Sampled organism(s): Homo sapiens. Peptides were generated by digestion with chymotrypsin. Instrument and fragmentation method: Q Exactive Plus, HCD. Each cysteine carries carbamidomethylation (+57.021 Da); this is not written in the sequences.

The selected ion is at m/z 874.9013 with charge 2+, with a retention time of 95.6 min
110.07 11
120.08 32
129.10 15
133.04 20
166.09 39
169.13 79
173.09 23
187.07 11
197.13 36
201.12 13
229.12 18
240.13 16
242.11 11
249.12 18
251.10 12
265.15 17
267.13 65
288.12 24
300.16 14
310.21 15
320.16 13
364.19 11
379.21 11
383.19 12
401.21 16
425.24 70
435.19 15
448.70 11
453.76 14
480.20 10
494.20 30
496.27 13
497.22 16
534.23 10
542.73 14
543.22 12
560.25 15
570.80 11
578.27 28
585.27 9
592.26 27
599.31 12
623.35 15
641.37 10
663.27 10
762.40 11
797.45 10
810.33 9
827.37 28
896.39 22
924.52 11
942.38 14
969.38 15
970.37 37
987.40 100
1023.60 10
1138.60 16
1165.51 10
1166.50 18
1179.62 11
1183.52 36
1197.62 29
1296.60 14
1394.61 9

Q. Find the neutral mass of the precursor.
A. Evaluating 2 × (m/z − 1.00728) gives 1747.788 Da.

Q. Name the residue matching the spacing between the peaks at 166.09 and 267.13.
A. The observed gap, 101.04, agrees with the residue mass of threonine (T), 101.05.

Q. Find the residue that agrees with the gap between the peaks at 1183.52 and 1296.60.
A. The peaks are 113.08 apart, matching leucine or isoleucine (L/I) with residue mass 113.08.

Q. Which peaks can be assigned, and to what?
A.
y1	166.09
y2	267.13
y7	762.40
b3	379.21
b7	827.37
b8	987.40
b8²⁺	494.20
b9²⁺	542.73
b10	1183.52
b10²⁺	592.26
b11	1296.60
y2-H2O	249.12
y3-H2O	320.16
y4-H2O	435.19
b5-NH3	534.23
b6-NH3	663.27
b8-H2O	969.38
b8-NH3	970.37
b10-H2O	1165.51
b10-NH3	1166.50
b12-NH3	1394.61
int PV-CO	169.13
int AT	173.09
int DA	187.07
int PV	197.13
int LD-CO	201.12
int LD	229.12
int DAT	288.12
int LDA	300.16
int PVL	310.21
int LDAT	401.21
int PVLD	425.24
immonium H	110.07
immonium F	120.08
immonium C(cam)	133.04

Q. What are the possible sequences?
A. QLHGDEFCPVLDATF - high, 99%

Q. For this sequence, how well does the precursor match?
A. m/z (calc) = 874.9011; error = +0.3 ppm.

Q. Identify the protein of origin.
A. Acyl-coenzyme A thioesterase 9, mitochondrial (ACOT9, Q9Y305), residues 187 to 201.